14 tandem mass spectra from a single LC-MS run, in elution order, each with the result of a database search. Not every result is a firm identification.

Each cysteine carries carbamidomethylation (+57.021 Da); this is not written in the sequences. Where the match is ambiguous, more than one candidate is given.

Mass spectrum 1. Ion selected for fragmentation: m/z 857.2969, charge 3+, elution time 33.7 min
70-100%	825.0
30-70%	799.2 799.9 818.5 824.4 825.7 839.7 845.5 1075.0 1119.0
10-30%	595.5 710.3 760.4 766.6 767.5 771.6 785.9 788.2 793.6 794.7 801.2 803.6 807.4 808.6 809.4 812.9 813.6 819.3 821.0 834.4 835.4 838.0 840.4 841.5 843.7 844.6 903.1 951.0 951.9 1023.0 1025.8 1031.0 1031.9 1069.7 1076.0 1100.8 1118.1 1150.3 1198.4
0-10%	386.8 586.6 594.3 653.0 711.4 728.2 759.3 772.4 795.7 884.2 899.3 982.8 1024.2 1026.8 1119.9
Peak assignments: 386.8 [y(6)++], 653.0 [y(12)++], 843.7 [y(16)++], 1075.0 [y(20)++], 884.2 [b(8)], 1198.4 [y(22)++ or b(23)++], 825.0 [precursor-H3PO4+++]
Proposed peptides:
#1 SSCSSCSQSGS[Phospho]ADGGSTN[Deamidated]GCNHER (prob. 0.70)
#2 SSCSSCSQSGS[Phospho]ADGGSTNGCN[Deamidated]HER (prob. 0.05)

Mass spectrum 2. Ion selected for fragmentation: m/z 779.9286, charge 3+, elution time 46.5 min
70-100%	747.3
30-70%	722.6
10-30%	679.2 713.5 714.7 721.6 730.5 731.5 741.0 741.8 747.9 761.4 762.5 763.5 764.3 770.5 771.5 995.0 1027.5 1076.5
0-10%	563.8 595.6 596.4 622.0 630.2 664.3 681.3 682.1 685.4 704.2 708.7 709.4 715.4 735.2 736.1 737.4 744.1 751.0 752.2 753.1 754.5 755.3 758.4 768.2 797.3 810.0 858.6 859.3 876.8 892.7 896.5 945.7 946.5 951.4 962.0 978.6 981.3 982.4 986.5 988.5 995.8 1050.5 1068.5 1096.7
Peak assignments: 797.3 [y(6)], 679.2 [y(10)++], 995.0 [y(16)++], 1076.5 [y(17)++ +Y], 737.4 [b(7)], 981.3 [b(9) +DE], 771.5 [b(13)++], 1027.5 [y(17)-H3PO4++], 722.6 [b(13)-H3PO4++], 762.5 [b(13)-H2O++], 747.3 [precursor-H3PO4+++], 982.4 [b(9) isotope]
Proposed peptides:
#1 SVYSGQDDES[Phospho]PES[Phospho]S[Phospho]PEEQK (prob. 0.90)
Formula: C85H131N22O49P3 | Calculated monoisotopic mass: 2336.7648 Da | Error: -0.4 ppm | Protein: Ankyrin-2 (Ank2, Q8C8R3)

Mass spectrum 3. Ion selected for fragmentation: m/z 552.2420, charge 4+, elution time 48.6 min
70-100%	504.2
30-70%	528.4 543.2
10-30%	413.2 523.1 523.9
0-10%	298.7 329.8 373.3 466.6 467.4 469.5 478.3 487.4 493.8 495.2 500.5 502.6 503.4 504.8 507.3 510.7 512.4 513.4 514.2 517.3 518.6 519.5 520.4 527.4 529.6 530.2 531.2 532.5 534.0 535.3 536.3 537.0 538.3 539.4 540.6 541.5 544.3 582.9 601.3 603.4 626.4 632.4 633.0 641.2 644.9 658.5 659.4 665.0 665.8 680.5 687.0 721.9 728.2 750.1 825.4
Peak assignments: 413.2 [y(4)-NH3], 502.6 [b(10)-H3PO4++]
Proposed peptides:
#1 NHPGSDTS[Phospho]PEAEASSGGGGVALK at M+1 (prob. 0.65)
#2 NHPGS[Phospho]DTSPEAEASSGGGGVALK at M+1 (prob. 0.10)
#3 NHPGSDT[Phospho]SPEAEASSGGGGVALK at M+1 (prob. 0.10)
Protein: Large neutral amino acids transporter small subunit 2 (Slc7a8, Q9QXW9)

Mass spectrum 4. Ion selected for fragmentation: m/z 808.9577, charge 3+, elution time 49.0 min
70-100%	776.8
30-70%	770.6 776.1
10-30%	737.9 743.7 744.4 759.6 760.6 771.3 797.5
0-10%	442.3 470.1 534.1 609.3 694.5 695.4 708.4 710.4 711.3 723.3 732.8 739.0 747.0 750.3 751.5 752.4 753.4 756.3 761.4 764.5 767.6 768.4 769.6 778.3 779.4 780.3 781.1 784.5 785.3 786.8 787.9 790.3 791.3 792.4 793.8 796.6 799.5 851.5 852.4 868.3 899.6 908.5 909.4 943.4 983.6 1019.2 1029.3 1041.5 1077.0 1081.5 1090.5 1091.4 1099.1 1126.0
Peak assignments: 442.3 [y(4)], 723.3 [y(6) +NS[Phospho]], 852.4 [y(7) +E], 759.6 [y(12)++], 779.4 [b(7)], 743.7 [b(12)++], 943.4 [b(16)-H3PO4++], 1077.0 [b(19)-H3PO4++], 776.8 [precursor-H3PO4+++]
Proposed peptides:
#1 RASYDSVEDS[Phospho]S[Phospho]ESENS[Phospho]PVAR (prob. 0.65)
#2 RASYDSVEDS[Phospho]SES[Phospho]ENS[Phospho]PVAR (prob. 0.10)

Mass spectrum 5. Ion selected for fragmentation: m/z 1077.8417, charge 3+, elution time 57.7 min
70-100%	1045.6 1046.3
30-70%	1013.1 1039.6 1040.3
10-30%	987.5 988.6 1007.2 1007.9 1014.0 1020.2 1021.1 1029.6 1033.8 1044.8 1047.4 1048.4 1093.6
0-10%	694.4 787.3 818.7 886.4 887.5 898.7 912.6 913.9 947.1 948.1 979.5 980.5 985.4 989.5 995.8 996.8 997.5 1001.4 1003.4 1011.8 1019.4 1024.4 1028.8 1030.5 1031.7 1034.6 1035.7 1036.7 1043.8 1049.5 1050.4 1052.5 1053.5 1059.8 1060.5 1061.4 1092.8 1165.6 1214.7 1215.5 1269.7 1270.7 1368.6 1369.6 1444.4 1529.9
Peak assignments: 947.1 [y(17)++], 1092.8 [y(20)++ +PPP], 694.4 [b(6)], 1029.6 [b(9)-H2O], 913.9 [b(17)-H3PO4++], 1044.8 [precursor-H3PO4+++]
Proposed peptides:
#1 GLHEEQPQQPPPPPPQS[Phospho]PEEGTTYIAPTK at M+1 (prob. 0.45)
#2 GLHEEQPQQPPPPPPQSPEEGTT[Phospho]YIAPTK at M+1 (prob. 0.10)
#3 GLHEEQPQQPPPPPPQSPEEGT[Phospho]TYIAPTK at M+1 (prob. 0.10)
#4 GLHEEQPQQPPPPPPQSPEEGTTY[Phospho]IAPTK at M+1 (prob. 0.10)

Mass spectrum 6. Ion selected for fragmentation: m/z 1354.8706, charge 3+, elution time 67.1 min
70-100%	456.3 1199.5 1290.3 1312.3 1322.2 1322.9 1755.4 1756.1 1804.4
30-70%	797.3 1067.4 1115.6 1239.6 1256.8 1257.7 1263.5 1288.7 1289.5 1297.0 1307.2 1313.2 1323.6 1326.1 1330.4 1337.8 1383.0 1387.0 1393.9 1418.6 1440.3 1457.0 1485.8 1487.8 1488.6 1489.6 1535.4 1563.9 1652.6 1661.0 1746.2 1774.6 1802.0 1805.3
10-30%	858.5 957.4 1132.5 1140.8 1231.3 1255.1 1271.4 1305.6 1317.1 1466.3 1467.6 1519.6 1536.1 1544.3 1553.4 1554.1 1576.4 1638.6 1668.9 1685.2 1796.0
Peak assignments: 456.3 [y(4)], 797.3 [y(7) +PED], 1132.5 [y(10) +PAS[Phospho]], 1487.8 [y(13) +PEE], 1067.4 [y(18)++], 1115.6 [y(19)++ +P], 1263.5 [y(21)++ +ES[Phospho]], 1312.3 [y(22)++ +P], 1553.4 [y(27)++], 1661.0 [y(29)++ +DV], 858.5 [b(7)], 957.4 [b(8) +V], 1288.7 [b(22)++], 1804.4 [b(31)++], 1519.6 [b(14)-H2O], 1239.6 [b(22)-H3PO4++], 1755.4 [b(31)-H3PO4++], 1638.6 [a(15)], 1488.6 [y(13) isotope]
Proposed peptides:
#1 VVETQWDVSSAAS[Phospho]PES[Phospho]PEECARPEEPAS[Phospho]PEDPPSR (prob. 0.45)
#2 VVETQWDVS[Phospho]SAASPES[Phospho]PEECARPEEPAS[Phospho]PEDPPSR (prob. 0.20)
#3 VVETQWDVSS[Phospho]AASPES[Phospho]PEECARPEEPAS[Phospho]PEDPPSR (prob. 0.15)

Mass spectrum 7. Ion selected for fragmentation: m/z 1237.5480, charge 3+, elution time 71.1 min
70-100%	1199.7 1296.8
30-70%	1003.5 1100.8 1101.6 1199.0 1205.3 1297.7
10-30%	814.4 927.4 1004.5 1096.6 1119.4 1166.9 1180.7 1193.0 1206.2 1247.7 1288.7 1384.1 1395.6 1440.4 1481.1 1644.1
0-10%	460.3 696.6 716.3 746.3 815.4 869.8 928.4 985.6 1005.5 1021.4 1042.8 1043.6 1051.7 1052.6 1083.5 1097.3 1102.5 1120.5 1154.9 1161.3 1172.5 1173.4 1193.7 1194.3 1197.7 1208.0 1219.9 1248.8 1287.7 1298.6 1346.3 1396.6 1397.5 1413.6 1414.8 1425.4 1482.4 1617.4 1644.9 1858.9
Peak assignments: 460.3 [y(4)], 814.4 [y(7) +PQE], 927.4 [y(8) +L], 1003.5 [y(17)++], 1296.8 [y(22)++], 1346.3 [y(23)++ +V], 1425.4 [y(25)++ +SA], 1644.1 [y(29)++], 1096.6 [y(29)+++], 1119.4 [b(10)], 1395.6 [y(12)-H2O], 1199.0 [y(21)-H3PO4++], 1287.7 [y(22)-H2O++], 716.3 [b(6)-H2O], 1021.4 [b(10)-H3PO4], 1617.4 [b(28)-H2O++], 1051.7 [y(19)-H3PO4++ or y(18)++], 1100.8 [y(19)++ or b(20)-H3PO4++], 1247.7 [y(22)-H3PO4++ or y(21)++], 1205.3 [precursor-H3PO4+++], 815.4 [y(7) isotope], 928.4 [y(8) isotope], 1120.5 [b(10) isotope], 1396.6 [y(12)-H2O isotope]
Proposed peptides:
#1 EKS[Phospho]PPDQSAVPNT[Phospho]PPST[Phospho]PVKLEEDLPQEPTSR (prob. 0.60)
#2 EKS[Phospho]PPDQSAVPNT[Phospho]PPS[Phospho]TPVKLEEDLPQEPTSR (prob. 0.25)
Protein: Alpha-adducin (Add1, Q9QYC0)

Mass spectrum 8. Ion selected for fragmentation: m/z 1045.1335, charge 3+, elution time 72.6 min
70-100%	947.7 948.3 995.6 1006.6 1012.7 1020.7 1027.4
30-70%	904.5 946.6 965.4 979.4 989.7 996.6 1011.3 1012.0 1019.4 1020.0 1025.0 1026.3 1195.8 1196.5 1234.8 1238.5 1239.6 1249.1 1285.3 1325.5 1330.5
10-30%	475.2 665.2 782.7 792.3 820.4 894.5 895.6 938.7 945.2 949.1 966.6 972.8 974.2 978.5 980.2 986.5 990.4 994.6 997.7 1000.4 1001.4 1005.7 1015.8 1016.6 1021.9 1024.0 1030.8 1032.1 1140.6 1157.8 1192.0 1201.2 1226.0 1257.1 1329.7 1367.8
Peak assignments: 665.2 [y(6)], 792.3 [y(14)++], 904.5 [y(17)++ +PGA], 947.7 [y(18)++ +S], 1140.6 [y(22)++], 1238.5 [b(11)], 1325.5 [b(12) +S], 994.6 [b(19)++], 1234.8 [b(23)++], 1285.3 [b(24)++ +T], 1012.0 [precursor-H3PO4+++], 1239.6 [b(11) isotope]
Proposed peptides:
#1 QVVEYYASQGISPGAPRPST[Phospho]PAMTPS[Phospho]PSP at M+1 (prob. 0.20)
#2 QVVEYYASQGISPGAPRPST[Phospho]PAMTPSPS[Phospho]P at M+1 (prob. 0.15)
#3 QVVEYYASQGISPGAPRPSTPAMT[Phospho]PS[Phospho]PSP at M+1 (prob. 0.05)
#4 QVVEYYASQGISPGAPRPSTPAMT[Phospho]PSPS[Phospho]P at M+1 (prob. 0.05)

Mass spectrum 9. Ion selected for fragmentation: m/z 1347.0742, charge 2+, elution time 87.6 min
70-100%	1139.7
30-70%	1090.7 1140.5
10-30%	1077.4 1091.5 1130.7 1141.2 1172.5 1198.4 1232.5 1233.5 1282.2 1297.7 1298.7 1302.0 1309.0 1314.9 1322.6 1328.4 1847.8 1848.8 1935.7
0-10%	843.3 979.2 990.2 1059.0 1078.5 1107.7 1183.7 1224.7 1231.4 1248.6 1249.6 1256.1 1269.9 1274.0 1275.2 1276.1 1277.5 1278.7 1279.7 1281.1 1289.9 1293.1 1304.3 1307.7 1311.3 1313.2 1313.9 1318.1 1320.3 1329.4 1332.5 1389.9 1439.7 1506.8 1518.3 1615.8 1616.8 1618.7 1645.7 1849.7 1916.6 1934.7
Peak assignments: 843.3 [y(7)], 990.2 [y(8) +F], 1077.4 [y(9) +S], 1277.5 [y(11) +SL], 1506.8 [y(13) +TQ], 1847.8 [y(16) +PED], 1934.7 [y(17) +S], 1139.7 [y(20)++ +PM[Oxidation]V], 1232.5 [y(21)++ +W], 1615.8 [b(14)], 1172.5 [y(10)-H2O], 1307.7 [y(12)-H3PO4], 1183.7 [y(21)-H3PO4++], 1090.7 [y(20)-H3PO4++ or y(19)++], 1297.7 [precursor-H3PO4++], 1078.5 [y(9) isotope], 1278.7 [y(11) isotope], 1616.8 [b(14) isotope], 1848.8 [y(16) isotope]
Proposed peptides:
#1 DLWPM[Oxidation]VSPEDTQSLSFSEES[Phospho]PSK at M+1 (prob. 0.70)
#2 DLWPM[Oxidation]VSPEDTQSLSFSEESPS[Phospho]K at M+1 (prob. 0.15)
#3 DLWPM[Oxidation]VSPEDTQSLSFS[Phospho]EESPSK at M+1 (prob. 0.10)
Protein: Microtubule-associated protein 1A (Map1a, Q9QYR6)

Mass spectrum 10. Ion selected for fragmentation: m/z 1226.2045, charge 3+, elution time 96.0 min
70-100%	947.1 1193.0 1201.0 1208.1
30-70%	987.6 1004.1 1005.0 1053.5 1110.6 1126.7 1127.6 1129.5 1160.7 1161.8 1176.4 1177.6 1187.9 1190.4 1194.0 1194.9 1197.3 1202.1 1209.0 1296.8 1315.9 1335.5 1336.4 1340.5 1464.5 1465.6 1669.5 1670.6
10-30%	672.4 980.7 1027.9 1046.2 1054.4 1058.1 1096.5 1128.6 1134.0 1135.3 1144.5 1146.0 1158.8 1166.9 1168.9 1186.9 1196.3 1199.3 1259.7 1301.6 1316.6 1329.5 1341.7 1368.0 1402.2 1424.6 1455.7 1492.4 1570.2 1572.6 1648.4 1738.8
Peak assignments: 1335.5 [y(12)], 1464.5 [y(13) +E], 947.1 [y(17)++], 1004.1 [y(18)++ +N], 1053.5 [y(19)++ +V], 672.4 [b(11)++], 1492.4 [b(26)++], 1158.8 [y(21)-H2O++], 1572.6 [b(14)-H3PO4], 1058.1 [b(19)-H3PO4++], 1465.6 [y(13) isotope]
Proposed peptides:
#1 ELEQM[Oxidation]DVS[Phospho]SEVN[Deamidated]IVNPFALEPTTLDNEDSDTK (prob. 0.25)
#2 ELEQ[Deamidated]M[Oxidation]DVS[Phospho]SEVNIVNPFALEPTTLDNEDSDTK (prob. 0.05)
#3 ELEQM[Oxidation]DVS[Phospho]SEVNIVNPFALEPTTLDN[Deamidated]EDSDTK (prob. 0.05)
#4 ELEQM[Oxidation]DVS[Phospho]SEVNIVN[Deamidated]PFALEPTTLDNEDSDTK (prob. 0.05)

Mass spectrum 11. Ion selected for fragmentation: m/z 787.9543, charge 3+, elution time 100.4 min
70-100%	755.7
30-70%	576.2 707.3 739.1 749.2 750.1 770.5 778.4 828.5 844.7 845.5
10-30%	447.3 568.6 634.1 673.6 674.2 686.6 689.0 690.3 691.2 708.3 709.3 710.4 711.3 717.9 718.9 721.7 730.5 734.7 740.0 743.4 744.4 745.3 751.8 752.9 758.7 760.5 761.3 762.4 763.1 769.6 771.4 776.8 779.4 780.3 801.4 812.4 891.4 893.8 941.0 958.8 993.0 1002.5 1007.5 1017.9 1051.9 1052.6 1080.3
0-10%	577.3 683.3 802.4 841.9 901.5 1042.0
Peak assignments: 447.3 [y(4)], 576.2 [y(5) +E], 707.3 [y(6) +M], 778.4 [y(7) +A], 891.4 [y(8) +L], 634.1 [y(11)++ +MED], 717.9 [y(13)++ +PA], 801.4 [y(14)++ +S[Phospho]], 901.5 [y(16)++ +LS], 674.2 [b(5)], 828.5 [b(14)++], 893.8 [b(15)++ +M], 1002.5 [b(17)-H3PO4++], 761.3 [b(6) or y(7)-NH3], 844.7 [y(15)++ or b(15)-H3PO4++], 755.7 [precursor-H3PO4+++], 577.3 [y(5) isotope], 708.3 [y(6) isotope]
Proposed peptides:
#1 S[Phospho]PES[Phospho]LSS[Phospho]PAMEDLAMEWGGK (prob. 0.45)
#2 S[Phospho]PESLS[Phospho]S[Phospho]PAMEDLAMEWGGK (prob. 0.25)
#3 SPES[Phospho]LS[Phospho]S[Phospho]PAMEDLAMEWGGK (prob. 0.10)
Protein: Microtubule-associated protein 1A (Map1a, Q9QYR6)

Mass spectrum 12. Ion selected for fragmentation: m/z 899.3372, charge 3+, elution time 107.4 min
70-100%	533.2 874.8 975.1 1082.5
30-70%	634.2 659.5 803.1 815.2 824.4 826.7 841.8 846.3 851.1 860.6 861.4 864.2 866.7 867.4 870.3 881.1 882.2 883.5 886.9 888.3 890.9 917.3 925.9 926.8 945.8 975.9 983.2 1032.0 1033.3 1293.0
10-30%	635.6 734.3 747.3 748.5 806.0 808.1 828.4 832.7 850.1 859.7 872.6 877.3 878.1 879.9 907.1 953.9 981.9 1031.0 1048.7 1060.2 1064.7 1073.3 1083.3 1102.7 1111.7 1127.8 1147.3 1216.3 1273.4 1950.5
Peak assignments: 533.2 [y(5)], 634.2 [y(6) +T], 747.3 [y(7) +L], 846.3 [y(8) +V], 917.3 [y(9) +A], 1048.7 [y(10) +M], 803.1 [b(6)], 925.9 [b(15)++], 975.1 [b(16)++ +V], 1032.0 [b(17)++ +L], 1082.5 [b(18)++ +T], 828.4 [y(8)-H2O], 1033.3 [b(18)-H3PO4++], 1073.3 [b(18)-H2O++], 866.7 [precursor-H3PO4+++]
Proposed peptides:
#1 YVEDT[Phospho]DGS[Phospho]S[Phospho]PEDLMAVLTGAEEK (prob. 0.50)
#2 Y[Phospho]VEDTDGS[Phospho]S[Phospho]PEDLMAVLTGAEEK (prob. 0.35)
Protein: Reticulon-3 (Rtn3, Q9ES97)

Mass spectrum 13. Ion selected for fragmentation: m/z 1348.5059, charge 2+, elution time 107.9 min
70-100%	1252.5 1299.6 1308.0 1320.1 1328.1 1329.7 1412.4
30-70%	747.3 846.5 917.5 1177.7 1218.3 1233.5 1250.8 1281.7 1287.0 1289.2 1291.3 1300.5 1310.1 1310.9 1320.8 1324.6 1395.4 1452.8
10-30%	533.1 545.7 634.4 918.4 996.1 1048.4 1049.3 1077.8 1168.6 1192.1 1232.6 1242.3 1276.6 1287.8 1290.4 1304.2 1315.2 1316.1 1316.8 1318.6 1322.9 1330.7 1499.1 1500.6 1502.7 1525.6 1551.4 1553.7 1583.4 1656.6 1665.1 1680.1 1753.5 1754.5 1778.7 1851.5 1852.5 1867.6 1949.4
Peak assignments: 533.1 [y(5)], 634.4 [y(6) +T], 747.3 [y(7) +L], 846.5 [y(8) +V], 917.5 [y(9) +A], 1048.4 [y(10) +M], 1276.6 [y(12) +DL], 1502.7 [y(14) +PE], 1291.3 [b(10)], 1949.4 [b(16)], 1168.6 [y(21)-H3PO4++], 1851.5 [b(16)-H3PO4], 1299.6 [precursor-H3PO4++], 918.4 [y(9) isotope], 1852.5 [b(16)-H3PO4 isotope]
Proposed peptides:
#1 YVEDT[Phospho]DGS[Phospho]S[Phospho]PEDLMAVLTGAEEK (prob. 0.90)
Formula: C103H165N24O52P3S | Calculated monoisotopic mass: 2694.9938 Da | Error: +1.3 ppm | Protein: Reticulon-3 (Rtn3, Q9ES97)

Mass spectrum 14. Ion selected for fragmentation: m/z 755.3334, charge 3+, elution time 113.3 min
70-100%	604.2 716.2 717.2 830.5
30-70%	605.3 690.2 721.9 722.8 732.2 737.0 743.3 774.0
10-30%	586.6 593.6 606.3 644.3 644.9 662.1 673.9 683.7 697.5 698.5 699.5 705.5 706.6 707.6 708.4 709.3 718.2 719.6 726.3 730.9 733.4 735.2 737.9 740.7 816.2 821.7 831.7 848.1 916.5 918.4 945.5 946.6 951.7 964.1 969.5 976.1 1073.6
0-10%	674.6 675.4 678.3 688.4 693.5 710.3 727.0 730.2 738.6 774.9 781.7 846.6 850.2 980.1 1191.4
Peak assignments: 604.2 [y(6)], 945.5 [y(9) +DIL], 644.3 [y(12)++ +TLQ], 848.1 [b(7)], 774.0 [b(13)++], 916.5 [b(16)++ +LGD], 708.4 [y(13)++ or b(12)-H2O++], 830.5 [y(8) or b(14)++], 605.3 [y(6) isotope]
Proposed peptides:
#1 S[Phospho]SSS[Phospho]PELQTLQDILGDLGDK at M+1 (prob. 0.30)
#2 SSS[Phospho]S[Phospho]PELQTLQDILGDLGDK at M+1 (prob. 0.25)
#3 SS[Phospho]SS[Phospho]PELQTLQDILGDLGDK at M+1 (prob. 0.20)
#4 S[Phospho]SS[Phospho]SPELQTLQDILGDLGDK at M+1 (prob. 0.05)
Protein: Tuberin (Tsc2, Q61037)

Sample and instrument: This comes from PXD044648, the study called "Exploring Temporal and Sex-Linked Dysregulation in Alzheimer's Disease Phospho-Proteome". The material is from Mus musculus. Conditions of this sample: material: hippocampus; time: 9 months of age; extract: TiO2-enriched phosphopeptides. The proteins were cleaved with trypsin. The instrument in this experiment was LTQ Orbitrap Elite; ions were fragmented by CID. Low-resolution MS/MS; allow 0.5 m/z on fragment masses.